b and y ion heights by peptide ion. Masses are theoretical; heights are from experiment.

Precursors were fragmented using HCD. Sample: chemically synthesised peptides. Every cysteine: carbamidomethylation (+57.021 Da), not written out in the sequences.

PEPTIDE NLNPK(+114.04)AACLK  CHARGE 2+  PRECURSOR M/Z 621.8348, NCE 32
[147.113, 50] y1,
[228.134, 450] b2,
[260.197, 40] y2,
[342.177, 150] b3,
[402.723, 20] y6++,
[420.228, 60] y3,
[451.250, 659] y7++,
[491.265, 120] y4,
[508.271, 200] y8++,
[562.302, 210] y5,
[564.813, 60] y9++,
[804.440, 80] y6,
[901.492, 999] y7,
[1015.535, 410] y8

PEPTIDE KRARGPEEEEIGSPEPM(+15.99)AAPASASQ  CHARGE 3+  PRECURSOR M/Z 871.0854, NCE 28
[147.076, 370] y1,
[234.108, 470] y2,
[305.146, 40] y3,
[392.178, 60] y4,
[463.215, 20] y5,
[512.342, 20] b4,
[560.267, 549] y6,
[591.797, 90] b10++,
[631.305, 50] y7,
[648.339, 70] b11++,
[676.849, 50] b12++,
[702.342, 20] y8,
[720.365, 150] b13++,
[768.892, 30] b14++,
[833.413, 789] b15++,
[881.940, 20] b16++,
[924.501, 20] b8,
[946.430, 70] y10,
[955.457, 70] b17++,
[990.976, 180] b18++,
[1026.494, 999] b19++,
[1110.539, 170] b21++,
[1154.055, 50] b22++,
[1189.574, 210] b23++,
[1233.090, 70] b24++

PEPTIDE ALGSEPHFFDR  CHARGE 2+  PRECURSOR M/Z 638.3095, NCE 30
[175.119, 190] y1,
[185.128, 180] b2,
[242.150, 80] b3,
[290.146, 40] y2,
[329.182, 50] b4,
[361.174, 90] y5++,
[409.701, 410] y6++,
[437.214, 110] y3,
[458.225, 40] b5,
[474.222, 20] y7++,
[517.738, 60] y8++,
[546.249, 430] y9++,
[584.283, 200] y4,
[602.791, 220] y10++,
[692.336, 30] b7,
[721.342, 110] y5,
[818.394, 999] y6,
[839.405, 20] b8,
[947.437, 110] y7,
[1034.469, 90] y8,
[1091.490, 569] y9,
[1101.500, 40] b10

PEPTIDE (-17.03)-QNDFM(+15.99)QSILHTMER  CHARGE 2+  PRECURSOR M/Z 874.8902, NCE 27
[175.119, 350] y1,
[304.162, 140] y2,
[341.109, 250] b3,
[435.202, 250] y3,
[488.178, 619] b4,
[536.250, 779] y4,
[631.305, 230] y10++,
[635.213, 599] b5,
[673.309, 999] y5,
[704.839, 370] y11++,
[763.272, 260] b6,
[786.393, 999] y6,
[850.304, 250] b7,
[899.477, 460] y7,
[986.509, 729] y8,
[1114.567, 490] y9,
[1213.531, 200] b10,
[1261.603, 120] y10

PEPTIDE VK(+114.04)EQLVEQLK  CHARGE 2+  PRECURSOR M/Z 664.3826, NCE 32
[147.113, 190] y1,
[260.197, 210] y2,
[342.214, 220] b2,
[356.703, 10] b5++,
[388.255, 200] y3,
[406.237, 20] b6++,
[470.759, 20] b7++,
[471.256, 180] b3,
[517.298, 460] y4,
[591.330, 10] b9++,
[599.315, 110] b4,
[614.848, 480] y9++,
[616.366, 360] y5,
[712.399, 170] b5,
[729.451, 300] y6,
[811.467, 90] b6,
[857.509, 310] y7,
[940.510, 50] b7,
[986.552, 999] y8,
[1068.568, 50] b8,
[1181.652, 20] b9,
[1228.690, 70] y9

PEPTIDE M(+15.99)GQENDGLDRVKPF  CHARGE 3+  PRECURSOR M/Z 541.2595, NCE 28
[166.086, 161] y1,
[205.064, 226] b2,
[263.139, 870] y2,
[323.705, 97] y5++,
[333.123, 226] b3,
[381.219, 32] y6++,
[391.234, 32] y3,
[462.165, 64] b4,
[466.272, 580] y8++,
[523.785, 258] y9++,
[580.807, 612] y10++,
[645.328, 999] y11++,
[680.320, 32] b12++,
[709.357, 354] y12++,
[737.868, 741] y13++,
[761.430, 32] y6

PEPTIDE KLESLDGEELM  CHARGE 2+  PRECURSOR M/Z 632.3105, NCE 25
[150.058, 739] y1,
[242.186, 30] b2,
[263.142, 410] y2,
[371.229, 80] b3,
[392.185, 40] y3,
[436.722, 60] b8++,
[458.261, 20] b4,
[501.243, 250] b9++,
[557.785, 110] b10++,
[571.345, 100] b5,
[578.249, 10] y5,
[686.372, 110] b6,
[693.276, 20] y6,
[743.393, 30] b7,
[872.436, 180] b8,
[893.392, 10] y8,
[1001.479, 999] b9,
[1114.563, 460] b10

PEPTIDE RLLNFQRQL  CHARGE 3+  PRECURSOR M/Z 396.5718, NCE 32
[132.102, 999] y1,
[270.192, 871] b2,
[383.277, 628] b3,
[416.262, 474] y3,
[464.777, 205] b7++,
[497.319, 960] b4,
[528.807, 51] b8++,
[544.320, 474] y4,
[644.388, 230] b5,
[691.389, 269] y5,
[772.446, 51] b6

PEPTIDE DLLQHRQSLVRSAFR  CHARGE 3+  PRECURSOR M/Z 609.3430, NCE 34
[175.119, 500] y1,
[229.118, 200] b2,
[532.304, 100] y9++,
[610.355, 999] y10++,
[826.455, 50] b14++

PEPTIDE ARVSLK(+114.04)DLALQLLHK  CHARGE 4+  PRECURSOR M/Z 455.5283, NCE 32
[147.113, 280] y1,
[199.132, 30] y3++,
[207.627, 20] b4++,
[228.146, 160] b2,
[255.674, 70] y4++,
[284.172, 929] y2,
[295.503, 50] b7+++,
[319.703, 100] y5++,
[327.214, 150] b3,
[376.245, 200] y6++,
[385.238, 150] b6++,
[397.256, 559] y3,
[411.763, 270] y7++,
[414.246, 999] b4,
[442.751, 240] b7++,
[468.305, 180] y8++,
[498.300, 60] y12+++,
[510.340, 979] y4,
[525.819, 529] y9++,
[527.330, 919] b5,
[534.812, 310] b9++,
[583.356, 40] y14+++,
[591.354, 100] b10++,
[638.398, 769] y5,
[646.888, 150] y10++,
[751.482, 519] y6,
[769.468, 140] b6,
[822.520, 529] y7,
[884.495, 140] b7,
[935.604, 70] y8,
[997.579, 50] b8,
[1050.631, 60] y9,
[1068.616, 90] b9

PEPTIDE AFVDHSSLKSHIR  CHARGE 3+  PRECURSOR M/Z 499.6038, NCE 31
[175.119, 150] y1,
[213.135, 30] y3++,
[219.113, 350] b2,
[256.651, 70] y4++,
[288.203, 70] y2,
[318.181, 20] b3,
[320.698, 40] y5++,
[377.240, 10] y6++,
[420.756, 20] y7++,
[425.262, 100] y3,
[433.208, 10] b4,
[464.272, 110] y8++,
[512.294, 340] y4,
[532.802, 529] y9++,
[570.267, 20] b5,
[590.315, 589] y10++,
[639.849, 999] y11++,
[657.299, 20] b6,
[713.383, 190] y12++,
[744.331, 30] b7,
[753.473, 40] y6,
[840.505, 110] y7,
[857.415, 20] b8,
[927.537, 180] y8,
[1179.623, 10] y10

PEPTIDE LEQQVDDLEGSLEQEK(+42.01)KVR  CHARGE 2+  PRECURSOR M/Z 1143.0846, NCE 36
[175.119, 340] y1,
[243.134, 460] b2,
[274.187, 150] y2,
[371.193, 390] b3,
[402.282, 180] y3,
[499.251, 240] b4,
[572.388, 350] y4,
[598.320, 70] b5,
[608.338, 20] y10++,
[701.430, 190] y5,
[729.402, 20] y12++,
[828.373, 20] b7,
[829.489, 360] y6,
[958.532, 320] y7,
[1071.616, 240] y8,
[1158.648, 220] y9,
[1215.669, 999] y10,
[1344.712, 549] y11,
[1457.796, 390] y12,
[1572.823, 200] y13,
[1687.850, 290] y14,
[1786.918, 130] y15

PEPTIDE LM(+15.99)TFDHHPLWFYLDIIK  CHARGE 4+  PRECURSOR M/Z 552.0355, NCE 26
[147.113, 80] y1,
[260.197, 140] y2,
[261.127, 40] b2,
[301.200, 70] y5++,
[362.174, 20] b3,
[373.281, 90] y3,
[382.731, 90] y6++,
[432.206, 120] b10+++,
[449.697, 50] b7++,
[456.265, 40] y7++,
[488.308, 609] y4,
[498.224, 30] b8++,
[549.305, 20] y8++,
[554.766, 420] b9++,
[601.392, 769] y5,
[624.270, 20] b5,
[647.805, 629] b10++,
[649.315, 30] b15+++,
[654.374, 20] y10++,
[698.017, 20] y16+++,
[721.340, 999] b11++,
[761.329, 10] b6,
[764.455, 519] y6,
[802.871, 280] b12++,
[859.413, 10] b13++,
[898.388, 60] b7,
[911.524, 120] y7,
[916.927, 50] b14++,
[1097.603, 20] y8,
[1108.524, 20] b9